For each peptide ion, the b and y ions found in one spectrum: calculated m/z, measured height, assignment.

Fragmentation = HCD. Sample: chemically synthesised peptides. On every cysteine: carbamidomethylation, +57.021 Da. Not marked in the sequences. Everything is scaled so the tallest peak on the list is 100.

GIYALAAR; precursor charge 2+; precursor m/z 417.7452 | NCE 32
664.378 : 100 = y6, 660.372 : 1 = b7, 589.334 : 2 = b6, 518.297 : 1 = b5
501.314 : 66 = y5, 430.277 : 64 = y4, 405.213 : 6 = b4, 389.235 : 1 = y7++
334.176 : 14 = b3, 332.692 : 4 = y6++, 317.193 : 29 = y3, 251.161 : 1 = y5++
246.156 : 7 = y2, 215.642 : 2 = y4++, 175.119 : 24 = y1, 171.113 : 25 = b2

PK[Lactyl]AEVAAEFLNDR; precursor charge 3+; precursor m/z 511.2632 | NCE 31
1034.526 : 1 = y9, 1015.509 : 3 = b9, 935.458 : 3 = y8, 868.441 : 20 = b8
864.421 : 22 = y7, 793.384 : 42 = y6, 739.398 : 28 = b7, 717.865 : 1 = y12++
668.361 : 49 = b6, 664.341 : 100 = y5, 621.822 : 1 = b11++, 597.324 : 51 = b5
564.800 : 3 = b10++, 517.767 : 6 = y9++, 517.273 : 85 = y4, 508.258 : 5 = b9++
498.256 : 52 = b4, 434.724 : 2 = b8++, 404.189 : 87 = y3, 397.196 : 8 = y6++
369.213 : 32 = b3, 334.684 : 8 = b6++, 332.674 : 6 = y5++, 299.166 : 10 = b5++
298.176 : 31 = b2, 290.146 : 6 = y2, 259.140 : 16 = y4++, 249.632 : 2 = b4++
202.598 : 1 = y3++, 175.119 : 63 = y1

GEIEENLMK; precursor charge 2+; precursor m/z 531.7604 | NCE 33
876.450 : 71 = y7, 763.365 : 100 = y6, 634.323 : 47 = y5, 505.280 : 21 = y4
503.250 : 3 = y8++, 438.728 : 8 = y7++, 391.237 : 10 = y3, 382.186 : 4 = y6++
300.155 : 9 = b3, 278.153 : 20 = y2, 187.071 : 56 = b2, 147.113 : 81 = y1

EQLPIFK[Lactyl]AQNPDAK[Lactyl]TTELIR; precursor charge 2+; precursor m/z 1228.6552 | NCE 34
1875.981 : 16 = y15, 1728.913 : 16 = y14, 1528.797 : 55 = y13, 1457.759 : 28 = y12
1329.701 : 42 = y11, 1215.658 : 100 = y10, 1118.605 : 7 = y9, 1043.563 : 4 = y17++
1003.578 : 35 = y8, 932.541 : 12 = y7, 928.514 : 4 = b7, 732.425 : 16 = y6
631.377 : 9 = y5, 530.330 : 10 = y4, 468.245 : 7 = b4, 401.287 : 12 = y3
371.193 : 9 = b3, 288.203 : 5 = y2, 258.108 : 29 = b2, 175.119 : 25 = y1

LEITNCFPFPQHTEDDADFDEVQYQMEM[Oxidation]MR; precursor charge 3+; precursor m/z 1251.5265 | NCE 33
1231.527 : 15 = y9, 1132.458 : 44 = y8, 1004.400 : 33 = y7, 841.336 : 33 = y6
582.237 : 25 = y4, 571.309 : 18 = b5, 356.218 : 19 = b3, 243.134 : 100 = b2
175.119 : 51 = y1

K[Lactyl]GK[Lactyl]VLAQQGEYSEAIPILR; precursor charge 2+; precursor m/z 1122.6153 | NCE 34
1786.970 : 7 = y16, 1687.901 : 28 = y15, 1574.817 : 42 = y14, 1503.780 : 26 = y13
1375.722 : 24 = y12, 1247.663 : 40 = y11, 1190.642 : 7 = y10, 1061.599 : 16 = y9
898.536 : 10 = y8, 869.509 : 3 = b7, 811.504 : 4 = y7, 741.451 : 5 = b6
682.461 : 13 = y6, 670.413 : 10 = b5, 611.424 : 8 = y5, 557.329 : 20 = b4
498.340 : 78 = y4, 458.261 : 100 = b3, 288.203 : 7 = y2, 258.145 : 14 = b2
175.119 : 17 = y1

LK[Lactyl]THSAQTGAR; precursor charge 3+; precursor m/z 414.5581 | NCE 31
928.460 : 2 = y9, 690.353 : 43 = y7, 639.346 : 1 = b5, 603.321 : 18 = y6
564.791 : 72 = y10++, 552.314 : 2 = b4, 534.278 : 4 = b10++, 464.733 : 24 = y9++
419.725 : 21 = b7++, 404.225 : 43 = y4, 320.177 : 18 = b5++, 314.207 : 15 = b2
303.178 : 53 = y3, 302.164 : 5 = y6++, 276.661 : 10 = b4++, 246.156 : 5 = y2
202.616 : 5 = y4++, 175.119 : 100 = y1

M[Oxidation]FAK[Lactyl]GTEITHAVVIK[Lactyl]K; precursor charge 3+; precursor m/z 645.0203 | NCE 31
1310.768 : 1 = y11, 1209.720 : 2 = y10, 1080.678 : 2 = y9, 967.594 : 17 = y8
893.509 : 4 = y15++, 866.546 : 19 = y7, 853.376 : 8 = b7, 819.975 : 36 = y14++
784.456 : 54 = y13++, 737.374 : 5 = b13++, 729.487 : 26 = y6, 687.840 : 11 = b12++
684.398 : 88 = y12++, 658.450 : 23 = y5, 655.888 : 16 = y11++, 638.306 : 8 = b11++
605.364 : 5 = y10++, 602.787 : 4 = b10++, 566.264 : 2 = b4, 559.381 : 18 = y4
540.842 : 11 = y9++, 460.313 : 26 = y3, 433.777 : 28 = y7++, 366.148 : 54 = b3
347.229 : 63 = y2, 295.111 : 61 = b2, 283.636 : 1 = b4++, 147.113 : 100 = y1